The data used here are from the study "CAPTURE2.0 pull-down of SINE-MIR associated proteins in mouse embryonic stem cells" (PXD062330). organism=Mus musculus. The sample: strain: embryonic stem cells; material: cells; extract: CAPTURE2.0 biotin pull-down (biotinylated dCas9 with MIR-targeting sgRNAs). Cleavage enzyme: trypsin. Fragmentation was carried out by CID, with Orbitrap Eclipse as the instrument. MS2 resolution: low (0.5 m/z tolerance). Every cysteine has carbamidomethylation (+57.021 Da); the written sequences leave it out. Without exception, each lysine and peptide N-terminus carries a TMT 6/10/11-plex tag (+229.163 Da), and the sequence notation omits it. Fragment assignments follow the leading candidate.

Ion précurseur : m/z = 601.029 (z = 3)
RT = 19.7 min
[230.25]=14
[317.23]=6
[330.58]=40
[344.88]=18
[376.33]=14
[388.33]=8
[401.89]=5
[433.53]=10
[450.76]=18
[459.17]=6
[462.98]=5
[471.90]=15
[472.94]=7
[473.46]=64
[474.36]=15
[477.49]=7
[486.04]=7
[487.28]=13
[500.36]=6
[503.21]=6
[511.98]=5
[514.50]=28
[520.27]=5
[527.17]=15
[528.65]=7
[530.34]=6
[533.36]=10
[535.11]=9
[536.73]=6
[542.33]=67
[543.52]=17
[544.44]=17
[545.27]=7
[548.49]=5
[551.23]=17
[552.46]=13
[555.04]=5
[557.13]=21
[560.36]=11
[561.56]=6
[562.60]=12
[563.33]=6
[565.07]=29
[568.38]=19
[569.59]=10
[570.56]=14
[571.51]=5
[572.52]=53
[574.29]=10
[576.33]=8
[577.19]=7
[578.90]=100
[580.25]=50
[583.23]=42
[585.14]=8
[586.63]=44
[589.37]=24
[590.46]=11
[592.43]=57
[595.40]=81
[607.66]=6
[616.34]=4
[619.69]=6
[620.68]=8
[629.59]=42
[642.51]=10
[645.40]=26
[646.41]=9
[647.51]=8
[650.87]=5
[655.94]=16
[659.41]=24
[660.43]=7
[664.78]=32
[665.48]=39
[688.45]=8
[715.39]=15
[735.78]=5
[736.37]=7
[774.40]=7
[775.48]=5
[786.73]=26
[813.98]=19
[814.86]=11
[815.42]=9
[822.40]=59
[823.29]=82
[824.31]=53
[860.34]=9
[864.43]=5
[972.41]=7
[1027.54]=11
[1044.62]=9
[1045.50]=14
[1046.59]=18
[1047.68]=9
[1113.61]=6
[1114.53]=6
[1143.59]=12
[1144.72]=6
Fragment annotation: b6(2+) = 578.90; prec-18(3+) = 595.40; y2 = 473.46; b7(2+) = 629.59; b8(2+) = 664.78; b5(2+) = 514.50; y4 = 645.40; b2(2+) = 344.88; y3 = 544.44; b8-18(2+) = 655.94; y2 iso1 = 474.36; y1 = 376.33; b5 = 1027.54; y4 iso1 = 646.41; b2 = 688.45; y5 = 774.40; y3 iso1 = 545.27; y8 = 1113.61; y8 iso1 = 1114.53; y5 iso1 = 775.48
Possible peptides:
1. TKPNQETAPK [99%]
PTMs: only the fixed ones; Calculated mass: 1800.0714 Da; Intensity explained: 28%; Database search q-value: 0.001